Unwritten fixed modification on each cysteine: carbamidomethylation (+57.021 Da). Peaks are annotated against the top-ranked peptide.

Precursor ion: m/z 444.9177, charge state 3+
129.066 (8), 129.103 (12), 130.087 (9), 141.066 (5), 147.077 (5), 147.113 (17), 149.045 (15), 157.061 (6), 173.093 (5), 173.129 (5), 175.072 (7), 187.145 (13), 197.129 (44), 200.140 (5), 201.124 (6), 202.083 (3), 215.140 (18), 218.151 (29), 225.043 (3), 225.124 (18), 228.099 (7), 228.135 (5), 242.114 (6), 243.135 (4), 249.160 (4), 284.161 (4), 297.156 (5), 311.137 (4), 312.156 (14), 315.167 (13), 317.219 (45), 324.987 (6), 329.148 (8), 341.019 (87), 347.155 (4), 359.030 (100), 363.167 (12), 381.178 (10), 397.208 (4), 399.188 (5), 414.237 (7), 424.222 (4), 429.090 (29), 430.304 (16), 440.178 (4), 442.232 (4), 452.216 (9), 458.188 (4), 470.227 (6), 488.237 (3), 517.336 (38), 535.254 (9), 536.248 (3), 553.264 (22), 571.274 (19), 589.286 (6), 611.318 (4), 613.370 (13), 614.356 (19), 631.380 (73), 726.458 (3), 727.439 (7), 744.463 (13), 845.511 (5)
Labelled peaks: 147.113 y1, 218.151 y2, 317.219 y3, 430.304 y4, 517.336 y5, 631.380 y6, 744.463 y7, 845.511 y8, 243.135 b2, 488.237 b5, 589.286 b6, 129.103 y1-H2O, 130.087 y1-NH3, 200.140 y2-H2O, 201.124 y2-NH3, 613.370 y6-H2O, 614.356 y6-NH3, 726.458 y7-H2O, 727.439 y7-NH3, 225.124 b2-H2O, 312.156 b3-H2O, 399.188 b4-H2O, 470.227 b5-H2O, 571.274 b6-H2O, 215.140 a2, 147.077 internal SS-CO, 157.061 internal SS-H2O, 173.093 internal AT, 175.072 internal SS, 202.083 internal NS, 228.135 internal LN, 297.156 internal LNS-H2O, 315.167 internal LNS, 347.155 internal SSAT, 414.237 internal NSIV
ID: ELSSATLNSIVAK
Chance of being right: 99%
Mods: none
Chemical formula: C57H101N15O21
Precursor mass error: +1.2 ppm
Share of listed intensity explained: 52%
Backbone bonds with an ion: 9 of 12
Protein match: E3 ubiquitin-protein ligase MYLIP (MYLIP, Q8WY64)
Position in protein: 147-159
Taxon: Homo sapiens
Residues whose order the peaks leave open: E1-L2, S3-A5

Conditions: The sample is from Homo sapiens. The proteins had been digested by trypsin. Acquired with HCD fragmentation.